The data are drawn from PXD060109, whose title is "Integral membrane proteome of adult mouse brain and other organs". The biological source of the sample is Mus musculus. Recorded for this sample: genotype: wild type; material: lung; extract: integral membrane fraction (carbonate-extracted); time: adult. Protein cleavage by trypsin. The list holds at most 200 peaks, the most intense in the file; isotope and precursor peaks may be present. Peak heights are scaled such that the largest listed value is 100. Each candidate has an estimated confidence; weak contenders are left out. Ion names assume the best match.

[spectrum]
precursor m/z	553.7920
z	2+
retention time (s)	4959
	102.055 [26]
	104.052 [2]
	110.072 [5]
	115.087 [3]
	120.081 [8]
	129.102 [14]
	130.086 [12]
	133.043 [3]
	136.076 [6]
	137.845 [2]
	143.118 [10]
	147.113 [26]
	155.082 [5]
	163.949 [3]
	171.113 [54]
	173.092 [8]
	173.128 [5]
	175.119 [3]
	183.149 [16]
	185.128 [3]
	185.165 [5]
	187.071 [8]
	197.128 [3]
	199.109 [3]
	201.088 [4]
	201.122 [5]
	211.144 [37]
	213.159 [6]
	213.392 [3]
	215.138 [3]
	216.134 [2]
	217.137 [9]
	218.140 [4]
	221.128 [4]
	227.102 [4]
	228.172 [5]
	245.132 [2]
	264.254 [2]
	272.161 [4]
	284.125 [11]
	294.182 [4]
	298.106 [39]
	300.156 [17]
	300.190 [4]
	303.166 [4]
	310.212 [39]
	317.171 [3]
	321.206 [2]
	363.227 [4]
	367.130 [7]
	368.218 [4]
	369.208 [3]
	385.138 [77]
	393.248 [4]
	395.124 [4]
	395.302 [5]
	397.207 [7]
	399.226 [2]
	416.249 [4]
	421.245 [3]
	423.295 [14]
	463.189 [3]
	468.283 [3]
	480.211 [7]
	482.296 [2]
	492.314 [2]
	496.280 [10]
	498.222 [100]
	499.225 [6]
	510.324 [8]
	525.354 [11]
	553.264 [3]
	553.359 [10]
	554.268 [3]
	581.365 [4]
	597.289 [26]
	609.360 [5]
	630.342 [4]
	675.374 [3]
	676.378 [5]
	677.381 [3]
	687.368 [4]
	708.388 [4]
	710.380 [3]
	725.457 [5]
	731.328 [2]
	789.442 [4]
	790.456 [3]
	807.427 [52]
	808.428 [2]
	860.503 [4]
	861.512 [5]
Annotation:
ion	m/z
y1	147.11
y2	298.11
y3	385.14
y4	498.22
y5	597.29
y6	710.38
y7	807.43
b2	171.11
b3	300.16
b4	397.21
b6	609.36
y1-H2O	129.10
y1-NH3	130.09
y3-H2O	367.13
y4-H2O	480.21
a2	143.12
a3	272.16
a6	581.37
int LS-CO	173.13
int PL-CO	183.15
int LV-CO	185.17
int GE	187.07
int EP-CO	199.11
int LS	201.12
int PL	211.14
int LV	213.16
int EP	227.10
int GEP	284.13
int VLS	300.19
int PLV	310.21
int PLVL	423.30
int PLVLS	510.32
immonium E	102.06
y4 isotope	499.23
y7 isotope	808.43
First choice: IGEPLVLSC[Trioxidation]K - 90%
Calculated mass: 1105.5689 Da
Error: +0.5 ppm
Intensity explained: 74%
Bond coverage: 8 of 9
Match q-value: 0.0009
Measured neutral mass: 1105.569 Da